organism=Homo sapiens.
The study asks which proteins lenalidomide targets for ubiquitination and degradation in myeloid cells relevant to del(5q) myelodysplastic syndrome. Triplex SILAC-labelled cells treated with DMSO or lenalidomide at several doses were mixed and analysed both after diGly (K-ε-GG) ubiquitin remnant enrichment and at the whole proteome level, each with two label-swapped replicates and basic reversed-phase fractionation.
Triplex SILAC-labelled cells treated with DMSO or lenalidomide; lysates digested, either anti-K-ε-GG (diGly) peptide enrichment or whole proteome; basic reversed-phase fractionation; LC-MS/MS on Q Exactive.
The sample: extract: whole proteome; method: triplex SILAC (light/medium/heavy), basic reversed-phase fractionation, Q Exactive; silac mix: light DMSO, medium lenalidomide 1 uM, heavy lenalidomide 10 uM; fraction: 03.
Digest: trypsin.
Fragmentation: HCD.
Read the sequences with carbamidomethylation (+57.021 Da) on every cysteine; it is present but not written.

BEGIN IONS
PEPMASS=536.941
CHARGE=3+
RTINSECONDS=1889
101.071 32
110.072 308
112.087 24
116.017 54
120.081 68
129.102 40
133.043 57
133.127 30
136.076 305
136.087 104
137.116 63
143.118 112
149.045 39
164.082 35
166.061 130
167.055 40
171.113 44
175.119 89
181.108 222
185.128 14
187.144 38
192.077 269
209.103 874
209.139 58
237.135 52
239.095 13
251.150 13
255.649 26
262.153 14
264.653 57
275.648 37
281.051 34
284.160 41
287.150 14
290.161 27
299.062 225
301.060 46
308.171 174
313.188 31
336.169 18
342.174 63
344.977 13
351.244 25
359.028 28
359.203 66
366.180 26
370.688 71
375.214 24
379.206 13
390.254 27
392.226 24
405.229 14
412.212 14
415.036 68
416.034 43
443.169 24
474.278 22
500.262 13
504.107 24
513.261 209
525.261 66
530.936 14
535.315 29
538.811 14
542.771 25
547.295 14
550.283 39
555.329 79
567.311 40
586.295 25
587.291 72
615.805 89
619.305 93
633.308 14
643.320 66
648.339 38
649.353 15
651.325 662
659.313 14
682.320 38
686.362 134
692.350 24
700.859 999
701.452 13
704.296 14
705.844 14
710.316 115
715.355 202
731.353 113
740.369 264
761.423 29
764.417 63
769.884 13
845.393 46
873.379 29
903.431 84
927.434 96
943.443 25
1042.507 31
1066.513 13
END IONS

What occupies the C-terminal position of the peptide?
R, that is, arginine.

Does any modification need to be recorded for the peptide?
No modification to report.

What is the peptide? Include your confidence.
AHVAFRPDCPVPSR
Confidence in the match: secure

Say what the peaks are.
ion	m/z
y1	175.119
y2	262.153
y3	359.203
y5	555.329
y6	715.355
y8	927.434
y10²⁺	615.805
y11²⁺	651.325
y12²⁺	700.859
y13³⁺	513.261
b2	209.103
b3	308.171
b4	379.206
y3-NH3	342.174
y9-NH3	1066.513
y12-NH3²⁺	692.350
b3-H2O	290.161
b7-H2O	761.423
a2	181.108
prec-H2O³⁺	530.936
internal VA-CO	143.118
internal VA	171.113
internal HV-CO	209.139
internal HV	237.135
internal VPS	284.160
internal AFR	375.214
imm(H)	110.072
imm(R-NH3)	112.087
imm(F)	120.081
imm(C(cam))	133.043